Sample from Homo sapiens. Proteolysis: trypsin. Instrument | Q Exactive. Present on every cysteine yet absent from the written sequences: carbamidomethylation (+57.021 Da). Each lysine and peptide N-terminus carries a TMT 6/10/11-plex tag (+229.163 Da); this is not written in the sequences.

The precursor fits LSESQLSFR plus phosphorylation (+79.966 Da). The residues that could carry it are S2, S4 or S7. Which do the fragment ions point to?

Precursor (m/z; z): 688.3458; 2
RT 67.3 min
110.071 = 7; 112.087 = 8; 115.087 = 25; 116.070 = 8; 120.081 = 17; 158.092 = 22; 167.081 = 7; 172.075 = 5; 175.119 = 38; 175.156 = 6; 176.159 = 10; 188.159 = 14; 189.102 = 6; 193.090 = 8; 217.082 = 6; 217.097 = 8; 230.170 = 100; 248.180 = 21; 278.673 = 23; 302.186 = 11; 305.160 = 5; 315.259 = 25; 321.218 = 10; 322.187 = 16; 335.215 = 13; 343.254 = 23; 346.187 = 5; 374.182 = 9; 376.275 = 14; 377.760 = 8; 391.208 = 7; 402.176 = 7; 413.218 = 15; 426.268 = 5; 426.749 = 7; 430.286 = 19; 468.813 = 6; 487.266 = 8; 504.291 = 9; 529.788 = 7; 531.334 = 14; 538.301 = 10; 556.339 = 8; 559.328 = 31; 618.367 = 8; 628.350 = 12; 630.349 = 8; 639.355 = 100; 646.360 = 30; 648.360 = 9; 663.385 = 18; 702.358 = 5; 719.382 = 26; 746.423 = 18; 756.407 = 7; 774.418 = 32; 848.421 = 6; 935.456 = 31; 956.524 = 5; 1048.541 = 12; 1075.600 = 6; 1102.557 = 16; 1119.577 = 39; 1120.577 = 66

Position of the modification: S7. Written out: LSESQLS[Phospho]FR. ion(s): b4 at 646.360 and b5 at 774.418 | fits: S7 | does not fit: S4. Localization to S7 is in line with b3 at 559.328, b4 at 646.360 and b5 at 774.418; localization to S2 is not.

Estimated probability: 0.99
Marked peaks: 112.087 imm. R-NH3, 120.081 imm. F, 158.092 y1-NH3, 175.119 y1, 217.082 int SE, 230.170 cleaved tag, 305.160 y2-NH3, 315.259 a1, 322.187 y2, 343.254 b1, 391.208 y3-H3PO4, 430.286 b2, 504.291 y4-H3PO4, 531.334 a3, 559.328 b3, 618.367 a4, 628.350 b4-H2O, 639.355 precursor-H3PO4^2, 646.360 b4, 719.382 y6-H3PO4, 746.423 a5, 756.407 b5-H2O, 774.418 b5, 848.421 y7-H3PO4, 935.456 y8-H3PO4, 956.524 b7-H3PO4